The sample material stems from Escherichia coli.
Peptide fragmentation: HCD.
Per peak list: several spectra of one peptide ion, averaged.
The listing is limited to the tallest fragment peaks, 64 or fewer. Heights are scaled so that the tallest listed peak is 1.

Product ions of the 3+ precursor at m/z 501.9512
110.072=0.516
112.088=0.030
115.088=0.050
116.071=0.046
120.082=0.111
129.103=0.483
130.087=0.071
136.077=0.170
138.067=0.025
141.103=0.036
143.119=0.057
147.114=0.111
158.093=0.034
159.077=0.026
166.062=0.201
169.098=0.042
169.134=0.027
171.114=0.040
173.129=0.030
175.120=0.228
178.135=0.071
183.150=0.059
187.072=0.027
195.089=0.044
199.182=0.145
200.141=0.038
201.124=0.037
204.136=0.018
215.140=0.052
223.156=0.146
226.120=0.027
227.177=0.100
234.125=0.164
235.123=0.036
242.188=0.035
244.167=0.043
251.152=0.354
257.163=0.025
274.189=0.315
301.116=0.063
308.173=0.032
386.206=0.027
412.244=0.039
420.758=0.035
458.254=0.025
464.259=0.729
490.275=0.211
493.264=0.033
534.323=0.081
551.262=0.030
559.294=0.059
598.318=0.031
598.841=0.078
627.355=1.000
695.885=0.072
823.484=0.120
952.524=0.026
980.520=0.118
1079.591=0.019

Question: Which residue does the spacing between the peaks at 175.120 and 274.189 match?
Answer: The residue mass of valine (V) is 99.068, which matches the gap of 99.069.

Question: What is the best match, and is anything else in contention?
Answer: LHGENIPARLEVR [0.99]

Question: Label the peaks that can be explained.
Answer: 110.072 Imm-H | 112.088 Imm-R-NH3 | 141.103 int PA-CO | 158.093 y1-NH3 | 159.077 int GE-CO | 169.098 int PA | 175.120 y1 | 187.072 int GE | 195.089 int HG | 223.156 a2 | 251.152 b2 | 257.163 y2-NH3 | 274.189 y2 | 301.116 int GEN | 308.173 b3 | 386.206 y3-NH3 | 412.244 y7-NH3++ | 420.758 y7++ | 464.259 y12+++ | 534.323 y9++ | 551.262 b5 | 598.841 y10++ | 627.355 y11++ | 695.885 y12++ | 823.484 y7-NH3